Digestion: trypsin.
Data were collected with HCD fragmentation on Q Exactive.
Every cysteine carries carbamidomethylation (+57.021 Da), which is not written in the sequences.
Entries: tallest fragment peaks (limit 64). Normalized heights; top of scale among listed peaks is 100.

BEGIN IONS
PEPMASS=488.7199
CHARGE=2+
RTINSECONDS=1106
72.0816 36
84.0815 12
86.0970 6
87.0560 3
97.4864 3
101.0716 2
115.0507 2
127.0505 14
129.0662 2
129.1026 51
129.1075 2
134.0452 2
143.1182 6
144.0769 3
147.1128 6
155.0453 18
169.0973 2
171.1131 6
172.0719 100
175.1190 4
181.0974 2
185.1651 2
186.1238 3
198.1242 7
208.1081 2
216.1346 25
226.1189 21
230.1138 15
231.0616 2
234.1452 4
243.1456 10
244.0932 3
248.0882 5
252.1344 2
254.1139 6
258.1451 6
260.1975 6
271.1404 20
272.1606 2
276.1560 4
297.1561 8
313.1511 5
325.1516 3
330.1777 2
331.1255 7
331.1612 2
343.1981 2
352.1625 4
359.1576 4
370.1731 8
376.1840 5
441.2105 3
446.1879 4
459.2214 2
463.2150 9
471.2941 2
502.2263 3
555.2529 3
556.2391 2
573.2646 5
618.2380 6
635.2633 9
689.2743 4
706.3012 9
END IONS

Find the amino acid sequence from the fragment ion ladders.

Precursor m/z 488.7199 at 2+ works out to 975.425 Da neutral mass.

y ladder, read from the C-terminal end, beginning with water plus a proton (19.018):
y1 134.0452: +115.0274 = D
y2 248.0882: +114.0430 = N
y3 376.1840: +128.0958 = K
y4 463.2150: +87.0310 = S
y6 635.2633: +172.0483 = perhaps D + G (order unknown)
y7 706.3012: +71.0379 = A
Last y -> MH+ (whole peptide): 270.13 = perhaps N + R (order unknown)

b ladder as read from the N-terminus, with a proton (1.007) as the base:
b2 172.0719: +171.0646 = perhaps G + N (order unknown)
b3 271.1404: +99.0685 = V

Together the steps give [gap 171.0646]VA[gap 172.0483]SKND, with each open stretch written as its mass.

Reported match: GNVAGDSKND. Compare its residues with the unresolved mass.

Gap 171.0646 -> GN (171.064)
Gap 172.0483 -> GD (172.048)
The peptide's calculated mass is 975.426 Da.

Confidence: confident
Peak identities: 72.0816 -> imm. V, 84.0815 -> imm. K-17, 87.0560 -> imm. N, 101.0716 -> AG-28 internal, 129.0662 -> AG internal, 134.0452 -> y1, 143.1182 -> VA-28 internal, 144.0769 -> a2, 155.0453 -> b2-17, 171.1131 -> VA internal, 172.0719 -> b2, 198.1242 -> SK-18 internal, 216.1346 -> SK internal, 231.0616 -> y2-17, 243.1456 -> a3, 244.0932 -> AGD internal, 248.0882 -> y2, 254.1139 -> b3-17, 271.1404 -> b3, 313.1511 -> DSK-18 internal, 325.1516 -> b4-17, 330.1777 -> SKN internal, 331.1255 -> AGDS internal, 331.1612 -> DSK internal, 359.1576 -> y3-17, 376.1840 -> y3, 446.1879 -> y4-17, 463.2150 -> y4, 618.2380 -> y6-17, 635.2633 -> y6, 689.2743 -> y7-17, 706.3012 -> y7